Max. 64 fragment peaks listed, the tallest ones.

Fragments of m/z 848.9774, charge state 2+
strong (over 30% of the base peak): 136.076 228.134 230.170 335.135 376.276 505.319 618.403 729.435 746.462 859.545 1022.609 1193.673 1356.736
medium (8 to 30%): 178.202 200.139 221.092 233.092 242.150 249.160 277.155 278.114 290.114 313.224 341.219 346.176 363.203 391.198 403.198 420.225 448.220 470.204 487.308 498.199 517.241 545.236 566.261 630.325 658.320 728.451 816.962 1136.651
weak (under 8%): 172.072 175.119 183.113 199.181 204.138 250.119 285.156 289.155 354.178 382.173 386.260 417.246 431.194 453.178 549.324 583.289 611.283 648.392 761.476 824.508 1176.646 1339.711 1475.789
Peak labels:
376.276  y1+ +K(tmt)
505.319  y2+ +E
618.403  y3+ +L
746.462  y4+ +Q
859.545  y5+ +L
1022.609  y6+ +Y
1136.651  y7+ +N
1193.673  y8+ +G
1356.736  y9+ +Y
228.134  b3+ +GGL
341.219  b4+ +I
487.308  y2-H2O+
728.451  y4-H2O+
729.435  y4-NH3+
1176.646  y8-NH3+
1339.711  y9-NH3+
658.320  b7-NH3+
200.139  a3+
313.224  a4+
172.072  internal GN
221.092  internal YG
242.150  internal LQ
249.160  internal IY-CO
250.119  internal NY-CO
277.155  internal IY
278.114  internal NY
335.135  internal YGN
391.198  internal NYL
448.220  internal IYGN
498.199  internal YGNY
136.076  immonium Y
230.170  intact tag
Peptide matches:
- GGLIYGNYLQLEK(tmt) (99%)
PTMs: a TMT 6/10/11-plex tag on K13
Theoretical neutral mass: 1695.9399 Da
Precursor mass error: +0.2 ppm
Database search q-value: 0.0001
Protein match: Tryptophan 2,3-dioxygenase (Tdo2, P48776)
Location: 38-50
Order not fixed by the main ion series: G1-L3

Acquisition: Organism: Mus musculus. Conditions of this sample: run type: fraction series; material: liver; genotype: Hlcs floxed; time: 24 h fasted; tmt mix: eGFP-injected control and iCre-injected Hlcs liver knockout; fraction: 4. The digest was prepared with trypsin. Mass spectrometer: Orbitrap Fusion Lumos. Fragmentation method: HCD.